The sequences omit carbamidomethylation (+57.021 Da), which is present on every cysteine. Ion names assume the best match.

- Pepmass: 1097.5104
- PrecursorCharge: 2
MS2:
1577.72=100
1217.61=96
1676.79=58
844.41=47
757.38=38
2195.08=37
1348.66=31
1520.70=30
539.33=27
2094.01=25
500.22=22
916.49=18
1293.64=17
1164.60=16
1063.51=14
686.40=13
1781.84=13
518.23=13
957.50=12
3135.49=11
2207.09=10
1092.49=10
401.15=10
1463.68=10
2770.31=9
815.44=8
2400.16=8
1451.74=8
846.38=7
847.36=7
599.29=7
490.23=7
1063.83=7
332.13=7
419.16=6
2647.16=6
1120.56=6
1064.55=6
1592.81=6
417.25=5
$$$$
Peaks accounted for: y3 +LER at 417.25 | y6 +PNE at 757.38 | y7 +S at 844.41 | y8 +L at 957.50 | y9 +Y at 1120.56 | y10 +P at 1217.61 | y11 +M at 1348.66 | y12 +D at 1463.68 | y13 +G at 1520.70 | y14 +G at 1577.72 | y15 +V at 1676.79 | b3 +AME at 332.13 | b4 +S at 419.16 | b5 +V at 518.23 | b4-18 at 401.15 | b5-18 at 500.22 | b6-18 at 599.29 | a5 at 490.23
Rank 1: AMESVVGGDMPYLSPNELER 0.99
PTMs: none
Chemical formula: C93H148N24O33S2
Monoisotopic mass: 2193.0082 Da
Mass error: -0.9 ppm
Bond coverage: 13 of 19
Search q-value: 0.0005
Protein match: GB1/RHD3-type G domain-containing protein (NEMVEDRAFT_v1g99345, A7RZT7)
Neutral mass: 2193.006 Da
Residues the ladder does not order: A1-E3, P15-E17, L18-R20

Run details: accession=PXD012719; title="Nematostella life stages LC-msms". This one is from Nematostella vectensis. Digested with trypsin. Acquisition was done on Q Exactive. The software merged each recognised isotope cluster into one peak at charge 1.